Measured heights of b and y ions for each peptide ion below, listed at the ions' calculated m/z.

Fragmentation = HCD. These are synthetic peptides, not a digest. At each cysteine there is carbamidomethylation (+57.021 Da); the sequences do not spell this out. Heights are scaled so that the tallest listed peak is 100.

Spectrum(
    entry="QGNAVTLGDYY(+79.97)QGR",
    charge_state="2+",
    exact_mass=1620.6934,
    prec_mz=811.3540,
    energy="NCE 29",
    mz=[175.119, 186.087, 232.140, 300.130, 360.199, 371.167, 470.236, 571.283, 603.229, 766.292, 881.319, 938.340, 1051.424, 1152.472, 1251.541, 1322.578, 1493.642],
    relInt=[5, 10, 3, 13, 3, 20, 6, 4, 12, 21, 11, 83, 40, 100, 24, 5, 3],
    annotation=["y1", "b2", "y2", "b3", "y3", "b4", "b5", "b6", "y4", "y5", "y6", "y7", "y8", "y9", "y10", "y11", "y13"]
)

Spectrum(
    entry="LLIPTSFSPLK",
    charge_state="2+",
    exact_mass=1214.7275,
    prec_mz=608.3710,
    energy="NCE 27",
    mz=[147.113, 227.175, 340.259, 357.250, 438.745, 444.282, 495.287, 591.350, 678.382, 779.430, 876.483, 989.567, 1102.651],
    relInt=[1, 57, 11, 3, 39, 1, 19, 2, 4, 4, 100, 11, 1],
    annotation=["y1", "b2", "b3", "y3", "y8++", "y4", "y9++", "y5", "y6", "y7", "y8", "y9", "y10"]
)

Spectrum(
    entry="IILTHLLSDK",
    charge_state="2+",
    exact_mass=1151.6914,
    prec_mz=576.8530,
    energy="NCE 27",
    mz=[147.113, 227.175, 262.140, 340.259, 349.172, 356.703, 407.227, 441.307, 462.256, 463.769, 520.311, 575.340, 578.366, 691.450, 712.399, 804.534, 813.446, 891.566, 926.531, 1006.593, 1039.615],
    relInt=[9, 69, 4, 9, 11, 5, 9, 4, 9, 63, 37, 10, 7, 6, 20, 5, 41, 1, 100, 5, 8],
    annotation=["y1", "b2", "y2", "b3", "y3", "y6++", "y7++", "b4", "y4", "y8++", "y9++", "y5", "b5", "b6", "y6", "b7", "y7", "b8", "y8", "b9", "y9"]
)

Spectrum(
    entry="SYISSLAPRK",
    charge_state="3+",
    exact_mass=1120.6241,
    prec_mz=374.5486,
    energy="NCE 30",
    mz=[147.113, 200.637, 236.156, 251.103, 292.698, 303.214, 336.214, 364.187, 379.730, 400.267, 436.272, 471.304, 584.388, 671.420, 758.452],
    relInt=[9, 3, 3, 22, 7, 2, 17, 4, 28, 59, 10, 68, 34, 57, 100],
    annotation=["y1", "y3++", "y4++", "b2", "y5++", "y2", "y6++", "b3", "y7++", "y3", "y8++", "y4", "y5", "y6", "y7"]
)

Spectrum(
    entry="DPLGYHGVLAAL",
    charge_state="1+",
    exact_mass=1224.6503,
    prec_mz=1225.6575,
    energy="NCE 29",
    mz=[383.193, 546.256, 680.409, 683.315, 740.336, 839.405, 843.472, 900.494, 952.489, 1013.578, 1023.526, 1094.563, 1110.631],
    relInt=[5, 14, 37, 45, 39, 81, 6, 22, 61, 7, 66, 55, 100],
    annotation=["b4", "b5", "y7", "b6", "b7", "b8", "y8", "y9", "b9", "y10", "b10", "b11", "y11"]
)

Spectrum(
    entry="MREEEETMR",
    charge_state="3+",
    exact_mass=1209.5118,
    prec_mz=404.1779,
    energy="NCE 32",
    mz=[175.119, 288.149, 306.159, 407.207, 417.191, 536.250, 540.243, 546.234, 675.277, 804.319],
    relInt=[100, 17, 40, 75, 21, 37, 13, 49, 34, 6],
    annotation=["y1", "b2", "y2", "y3", "b3", "y4", "y8++", "b4", "b5", "b6"]
)